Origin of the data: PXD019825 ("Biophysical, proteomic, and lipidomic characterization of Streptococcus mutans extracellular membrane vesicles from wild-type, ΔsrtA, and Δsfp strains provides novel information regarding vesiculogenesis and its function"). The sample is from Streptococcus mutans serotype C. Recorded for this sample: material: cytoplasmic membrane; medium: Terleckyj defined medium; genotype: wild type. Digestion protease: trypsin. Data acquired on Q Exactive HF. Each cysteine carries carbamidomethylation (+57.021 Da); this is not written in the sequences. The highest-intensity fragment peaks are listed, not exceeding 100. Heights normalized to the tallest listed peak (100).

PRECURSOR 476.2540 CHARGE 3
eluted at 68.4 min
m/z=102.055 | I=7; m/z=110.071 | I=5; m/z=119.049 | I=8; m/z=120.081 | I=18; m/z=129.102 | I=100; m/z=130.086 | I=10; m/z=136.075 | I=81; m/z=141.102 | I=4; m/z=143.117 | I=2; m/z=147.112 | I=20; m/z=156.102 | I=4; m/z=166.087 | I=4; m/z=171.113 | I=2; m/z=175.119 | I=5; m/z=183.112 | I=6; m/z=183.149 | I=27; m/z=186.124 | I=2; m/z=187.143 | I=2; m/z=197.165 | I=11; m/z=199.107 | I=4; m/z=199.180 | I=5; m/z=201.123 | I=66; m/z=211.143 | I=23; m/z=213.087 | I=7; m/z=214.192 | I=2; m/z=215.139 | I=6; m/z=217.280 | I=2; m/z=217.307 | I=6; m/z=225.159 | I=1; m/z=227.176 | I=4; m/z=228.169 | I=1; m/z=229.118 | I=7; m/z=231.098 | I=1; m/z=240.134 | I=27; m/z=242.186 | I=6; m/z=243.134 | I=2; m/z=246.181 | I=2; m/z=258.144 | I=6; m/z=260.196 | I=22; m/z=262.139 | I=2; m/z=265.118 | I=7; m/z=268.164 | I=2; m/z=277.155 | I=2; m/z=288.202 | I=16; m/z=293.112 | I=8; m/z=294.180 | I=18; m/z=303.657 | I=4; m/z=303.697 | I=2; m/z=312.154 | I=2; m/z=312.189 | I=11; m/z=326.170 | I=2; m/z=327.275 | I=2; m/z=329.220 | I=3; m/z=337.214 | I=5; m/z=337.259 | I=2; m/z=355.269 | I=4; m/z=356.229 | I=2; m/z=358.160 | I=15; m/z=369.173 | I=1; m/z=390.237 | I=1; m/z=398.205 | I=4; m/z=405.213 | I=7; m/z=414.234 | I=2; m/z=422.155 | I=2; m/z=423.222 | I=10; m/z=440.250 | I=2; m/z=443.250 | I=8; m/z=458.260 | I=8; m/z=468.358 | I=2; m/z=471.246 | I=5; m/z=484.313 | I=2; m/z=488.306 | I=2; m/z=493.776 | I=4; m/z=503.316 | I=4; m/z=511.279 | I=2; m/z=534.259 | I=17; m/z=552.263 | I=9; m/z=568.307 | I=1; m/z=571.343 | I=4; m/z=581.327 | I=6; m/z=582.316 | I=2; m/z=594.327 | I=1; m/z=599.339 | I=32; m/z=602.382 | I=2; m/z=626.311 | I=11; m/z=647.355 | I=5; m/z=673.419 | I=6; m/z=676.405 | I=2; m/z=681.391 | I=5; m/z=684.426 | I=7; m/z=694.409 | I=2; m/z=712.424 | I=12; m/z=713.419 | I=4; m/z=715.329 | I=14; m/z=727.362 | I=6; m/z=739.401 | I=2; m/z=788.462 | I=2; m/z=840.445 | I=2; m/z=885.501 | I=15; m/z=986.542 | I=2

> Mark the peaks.
166.087 y1 +F, 294.180 y2 +K, 423.222 y3 +E, 552.263 y4 +E, 715.329 y5 +Y, 242.186 b2 +KI, 355.269 b3 +L, 484.313 b4 +E, 599.339 b5 +D, 712.424 b6 +I, 277.155 y2-NH3, 405.213 y3-H2O, 534.259 y4-H2O, 225.159 b2-NH3, 337.259 b3-H2O, 581.327 b5-H2O, 582.316 b5-NH3, 694.409 b6-H2O, 214.192 a2, 327.275 a3, 571.343 a5, 684.426 a6, 358.160 int LED, 422.155 int YEE, 471.246 int ILED, 102.055 imm(E), 120.081 imm(F), 136.075 imm(Y)

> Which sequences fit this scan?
{"KILEDIYEEKF": "near certain, 99%"}